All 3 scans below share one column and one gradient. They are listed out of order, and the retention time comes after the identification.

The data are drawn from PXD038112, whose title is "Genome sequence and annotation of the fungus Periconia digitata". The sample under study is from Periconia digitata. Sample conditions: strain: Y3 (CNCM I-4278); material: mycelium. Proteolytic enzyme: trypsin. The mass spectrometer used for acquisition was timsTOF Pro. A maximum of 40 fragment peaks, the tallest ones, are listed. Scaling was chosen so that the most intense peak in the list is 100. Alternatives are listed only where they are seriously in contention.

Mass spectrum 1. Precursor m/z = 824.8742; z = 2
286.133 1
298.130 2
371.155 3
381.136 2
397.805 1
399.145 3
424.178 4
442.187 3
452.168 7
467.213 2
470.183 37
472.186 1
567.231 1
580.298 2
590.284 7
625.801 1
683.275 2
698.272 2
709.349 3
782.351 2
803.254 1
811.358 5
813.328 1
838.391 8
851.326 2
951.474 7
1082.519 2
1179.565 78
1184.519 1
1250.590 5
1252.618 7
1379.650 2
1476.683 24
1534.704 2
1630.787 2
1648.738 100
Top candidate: DGPEAPMLEEIYER
Confidence: very high
Ion assignments: 371.155 [a4], 381.136 [b4-H2O], 399.145 [b4], 442.187 [a5], 452.168 [b5-H2O], 467.213 [y3], 470.183 [b5], 567.231 [b6], 580.298 [y4], 590.284 [y9²⁺], 625.801 [y10²⁺], 698.272 [b7], 709.349 [y5], 811.358 [b8], 838.391 [y6], 951.474 [y7], 1082.519 [y8], 1179.565 [y9], 1250.590 [y10], 1379.650 [y11], 1476.683 [y12], 1648.738 [prec]
tR = 35.1 min

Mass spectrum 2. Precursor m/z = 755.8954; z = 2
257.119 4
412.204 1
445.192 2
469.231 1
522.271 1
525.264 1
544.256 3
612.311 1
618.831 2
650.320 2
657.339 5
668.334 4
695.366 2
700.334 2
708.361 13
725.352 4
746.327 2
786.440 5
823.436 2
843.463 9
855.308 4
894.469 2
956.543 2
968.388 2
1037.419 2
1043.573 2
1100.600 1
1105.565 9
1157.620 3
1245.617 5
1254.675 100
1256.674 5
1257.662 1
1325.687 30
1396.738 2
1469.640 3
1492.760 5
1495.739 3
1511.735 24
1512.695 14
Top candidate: NAAPGGSLGPSSLLGGR
Confidence: very high
Ion assignments: 257.119 [b3], 618.831 [y14-H2O²⁺], 650.320 [b8-H2O], 668.334 [b8], 725.352 [b9], 786.440 [y8], 843.463 [y9], 956.543 [y10], 1043.573 [y11], 1100.600 [y12], 1157.620 [y13], 1254.675 [y14], 1396.738 [y16]
tR = 28.6 min

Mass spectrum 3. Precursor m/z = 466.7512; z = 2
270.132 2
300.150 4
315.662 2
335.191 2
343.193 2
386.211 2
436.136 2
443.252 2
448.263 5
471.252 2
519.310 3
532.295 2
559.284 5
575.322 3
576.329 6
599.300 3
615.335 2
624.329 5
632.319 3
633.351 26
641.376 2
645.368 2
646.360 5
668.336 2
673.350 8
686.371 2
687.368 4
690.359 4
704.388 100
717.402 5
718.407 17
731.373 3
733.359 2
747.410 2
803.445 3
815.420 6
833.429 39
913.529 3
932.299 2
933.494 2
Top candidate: VEAGGALTSK
Confidence: very high
Ion assignments: 300.150 [b3], 335.191 [y3], 343.193 [internal GALT], 519.310 [y5], 576.329 [y6], 615.335 [y7-H2O], 633.351 [y7], 686.371 [y8-H2O], 687.368 [y8-NH3], 704.388 [y8], 815.420 [y9-H2O], 833.429 [y9]
tR = 9.5 min